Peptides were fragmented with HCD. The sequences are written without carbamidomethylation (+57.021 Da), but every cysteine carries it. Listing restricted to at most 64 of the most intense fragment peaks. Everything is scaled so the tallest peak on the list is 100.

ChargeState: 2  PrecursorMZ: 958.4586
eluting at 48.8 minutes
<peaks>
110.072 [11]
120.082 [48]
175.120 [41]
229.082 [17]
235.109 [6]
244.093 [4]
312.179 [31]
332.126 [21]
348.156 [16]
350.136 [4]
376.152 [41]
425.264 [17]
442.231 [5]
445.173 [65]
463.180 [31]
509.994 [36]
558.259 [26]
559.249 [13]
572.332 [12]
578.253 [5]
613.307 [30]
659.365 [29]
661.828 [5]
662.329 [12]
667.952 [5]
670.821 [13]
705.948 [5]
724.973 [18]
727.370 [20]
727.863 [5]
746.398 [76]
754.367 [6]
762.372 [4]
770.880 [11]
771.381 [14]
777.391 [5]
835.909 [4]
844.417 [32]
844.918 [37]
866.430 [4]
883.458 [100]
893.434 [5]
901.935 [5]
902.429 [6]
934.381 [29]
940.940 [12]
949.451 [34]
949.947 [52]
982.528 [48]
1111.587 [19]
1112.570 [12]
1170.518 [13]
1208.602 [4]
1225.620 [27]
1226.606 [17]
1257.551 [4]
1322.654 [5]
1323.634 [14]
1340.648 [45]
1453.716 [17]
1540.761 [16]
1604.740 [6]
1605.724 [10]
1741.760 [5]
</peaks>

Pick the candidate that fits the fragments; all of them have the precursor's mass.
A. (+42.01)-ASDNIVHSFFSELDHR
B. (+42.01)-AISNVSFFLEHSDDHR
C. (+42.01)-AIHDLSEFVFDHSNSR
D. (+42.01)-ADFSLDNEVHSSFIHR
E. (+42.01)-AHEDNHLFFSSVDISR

Option D: (+42.01)-ADFSLDNEVHSSFIHR. The b and y ion matches total 5 for A, 6 for B, 3 for C, 25 for D and 3 for E.

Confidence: secure
Peak identities:
110.07: Imm-H
120.08: Imm-F
175.12: y1
229.08: b2
235.11: int FS
244.09: int NE
312.18: y2
332.13: int DFS-H2O
348.16: a3
350.14: int DFS
376.15: b3
425.26: y3
445.17: b4-H2O
463.18: b4
558.26: b5-H2O
572.33: y4
613.31: y10²⁺
659.37: y5
661.83: y11-H2O²⁺
670.82: y11²⁺
727.37: y12²⁺
746.40: y6
762.37: y13-NH3²⁺
770.88: y13²⁺
771.38: y13²⁺ M+1
835.91: y14-NH3²⁺
844.42: y14²⁺
844.92: y14²⁺ M+1
866.43: y7-NH3
883.46: y7
901.94: y15²⁺
902.43: y15²⁺ M+1
934.38: b8
949.45: precursor-H2O²⁺
949.95: precursor-NH3²⁺
982.53: y8
1170.52: b10
1208.60: y10-NH3
1225.62: y10
1257.55: b11
1323.63: y11-NH3
1340.65: y11
1453.72: y12
1540.76: y13
1604.74: b14